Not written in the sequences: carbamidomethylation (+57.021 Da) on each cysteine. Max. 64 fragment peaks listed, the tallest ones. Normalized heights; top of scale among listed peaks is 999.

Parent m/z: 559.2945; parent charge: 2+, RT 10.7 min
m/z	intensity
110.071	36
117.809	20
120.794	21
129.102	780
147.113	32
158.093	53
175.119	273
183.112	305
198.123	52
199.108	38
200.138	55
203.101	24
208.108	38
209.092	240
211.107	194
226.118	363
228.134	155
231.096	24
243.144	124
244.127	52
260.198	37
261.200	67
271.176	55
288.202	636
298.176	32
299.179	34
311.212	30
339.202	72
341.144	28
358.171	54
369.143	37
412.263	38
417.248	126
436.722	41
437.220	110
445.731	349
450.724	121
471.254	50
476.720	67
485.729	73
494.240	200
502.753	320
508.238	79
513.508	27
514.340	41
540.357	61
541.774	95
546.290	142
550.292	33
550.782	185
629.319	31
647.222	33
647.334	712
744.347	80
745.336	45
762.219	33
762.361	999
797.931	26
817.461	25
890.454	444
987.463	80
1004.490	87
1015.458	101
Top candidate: LNKDTEEIR
Confidence: 99%
Modified residues: none
Calculated mass: 1116.5775 Da
Precursor error: -2.7 ppm
Intensity explained: 66%
Cleavages seen: 8 of 8
Residues the ladder does not order: none
Fragment annotation: 158.09 = y(1)-NH3, 175.12 = y(1), 200.14 = a(2), 203.10 = internal-TE-CO, 211.11 = b(2)-NH3, 228.13 = b(2), 231.10 = internal-TE, 243.14 = internal-NK, 244.13 = internal-KD, 271.18 = y(2)-NH3, 288.20 = y(2), 339.20 = b(3)-NH3, 358.17 = internal-NKD, 417.25 = y(3), 436.72 = y(7)-H2O(2+), 437.22 = y(7)-NH3(2+), 445.73 = y(7)(2+), 471.25 = b(4), 494.24 = y(8)-NH3(2+), 502.75 = y(8)(2+), 546.29 = y(4), 550.29 = prec-H2O(2+), 550.78 = prec-NH3(2+), 629.32 = y(5)-H2O, 647.33 = y(5), 744.35 = y(6)-H2O, 745.34 = y(6)-NH3, 762.36 = y(6), 890.45 = y(7), 987.46 = y(8)-NH3, 1004.49 = y(8)

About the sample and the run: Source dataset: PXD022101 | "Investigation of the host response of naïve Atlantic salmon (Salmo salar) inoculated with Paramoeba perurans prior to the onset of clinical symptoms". The sample was taken from Salmo salar. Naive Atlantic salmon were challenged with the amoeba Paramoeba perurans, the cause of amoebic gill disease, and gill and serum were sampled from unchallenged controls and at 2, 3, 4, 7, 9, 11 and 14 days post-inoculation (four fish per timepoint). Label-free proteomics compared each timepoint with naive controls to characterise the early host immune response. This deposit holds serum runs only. Experimental condition: material: blood serum. Digestion enzyme: trypsin. Instrument and fragmentation method: Q Exactive, HCD.